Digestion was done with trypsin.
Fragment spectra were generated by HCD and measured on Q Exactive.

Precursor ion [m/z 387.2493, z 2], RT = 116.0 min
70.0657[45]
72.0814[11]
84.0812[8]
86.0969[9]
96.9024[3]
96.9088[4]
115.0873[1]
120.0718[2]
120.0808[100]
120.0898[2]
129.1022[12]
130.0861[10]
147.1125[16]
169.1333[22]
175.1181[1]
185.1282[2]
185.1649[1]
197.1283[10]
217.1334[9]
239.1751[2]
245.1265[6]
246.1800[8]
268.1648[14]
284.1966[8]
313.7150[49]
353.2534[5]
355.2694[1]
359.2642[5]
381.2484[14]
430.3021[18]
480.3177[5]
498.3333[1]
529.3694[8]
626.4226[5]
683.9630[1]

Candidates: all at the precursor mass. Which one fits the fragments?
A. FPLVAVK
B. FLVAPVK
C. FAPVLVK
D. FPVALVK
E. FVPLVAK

Choice D, FPVALVK. Counting the matched b and y ions gives 6 for A, 4 for B, 5 for C, 8 for D and 4 for E.

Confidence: 0.99
Matched peaks: 70.0657 (imm(P)) | 72.0814 (imm(V)) | 84.0812 (imm(K-NH3)) | 86.0969 (imm(L/I)) | 120.0808 (imm(F)) | 129.1022 (y1-H2O) | 130.0861 (y1-NH3) | 147.1125 (y1) | 169.1333 (PV-CO internal) | 185.1282 (AL internal) | 197.1283 (PV internal) | 217.1334 (a2) | 245.1265 (b2) | 246.1800 (y2) | 268.1648 (PVA internal) | 284.1966 (VAL internal) | 313.7150 (y6++) | 359.2642 (y3) | 381.2484 (PVAL internal) | 430.3021 (y4) | 480.3177 (PVALV internal) | 529.3694 (y5) | 626.4226 (y6)